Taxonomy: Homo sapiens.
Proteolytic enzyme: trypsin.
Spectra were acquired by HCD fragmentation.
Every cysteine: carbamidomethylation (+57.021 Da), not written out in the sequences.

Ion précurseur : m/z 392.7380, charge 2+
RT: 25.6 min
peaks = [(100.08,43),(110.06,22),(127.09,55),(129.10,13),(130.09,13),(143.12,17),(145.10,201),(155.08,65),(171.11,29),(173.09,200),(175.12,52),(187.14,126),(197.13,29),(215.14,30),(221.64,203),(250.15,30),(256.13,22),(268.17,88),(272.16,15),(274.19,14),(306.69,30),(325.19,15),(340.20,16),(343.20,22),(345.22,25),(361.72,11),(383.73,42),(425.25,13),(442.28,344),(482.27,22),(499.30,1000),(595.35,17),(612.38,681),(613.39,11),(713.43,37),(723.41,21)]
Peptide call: ATLGPAVR
Confidence: confident, 99%
Competing matches: none close
Modified residues: none
Chemical formula: C34H61N11O10
Theoretical neutral mass: 783.4603 Da
Error: +1.5 ppm
Cleavages seen: 7 of 7
Stretches of unproven order: none
Peak labels: 175.12 y1 +R, 274.19 y2 +V, 345.22 y3 +A, 442.28 y4 +P, 221.64 y4(2+), 499.30 y5 +G, 250.15 y5(2+), 612.38 y6 +L, 306.69 y6(2+), 713.43 y7 +T, 173.09 b2 +AT, 343.20 b4 +LG, 425.25 y4-NH3, 482.27 y5-NH3, 595.35 y6-NH3, 155.08 b2-H2O, 268.17 b3-H2O, 325.19 b4-H2O, 145.10 a2, 383.73 prec-H2O(2+), 143.12 int LG-CO, 171.11 int LG, 187.14 int TL-CO, 197.13 int TL-H2O, 215.14 int TL, 272.16 int TLG